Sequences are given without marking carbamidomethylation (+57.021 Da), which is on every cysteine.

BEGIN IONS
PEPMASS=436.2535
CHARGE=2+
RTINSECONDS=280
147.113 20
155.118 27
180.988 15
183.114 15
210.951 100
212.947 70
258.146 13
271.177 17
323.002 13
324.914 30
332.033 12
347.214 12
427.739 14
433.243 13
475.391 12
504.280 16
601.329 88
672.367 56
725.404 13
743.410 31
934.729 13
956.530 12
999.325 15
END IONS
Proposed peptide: KAAPASAQK
Posterior probability: 0.99
Monoisotopic mass: 870.4923 Da
Precursor error: +0.2 ppm
Intensity explained: 47%
Bond coverage: 6 of 8
Organism: Chlamydomonas reinhardtii
Precursor neutral mass: 870.492 Da
Order not fixed by the main ion series: S6-Q8
Assignments: 147.113 is y(1), 433.243 is y(4), 504.280 is y(5), 601.329 is y(6), 672.367 is y(7), 743.410 is y(8), 271.177 is b(3), 725.404 is b(8), 258.146 is y(2)-NH3, 183.114 is b(2)-NH3, 427.739 is p-NH3^2+

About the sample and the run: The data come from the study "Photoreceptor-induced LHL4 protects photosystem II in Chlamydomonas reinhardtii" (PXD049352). Organism(s): Chlamydomonas reinhardtii. The proteins had been digested by trypsin. Instrument | Orbitrap Exploris 480.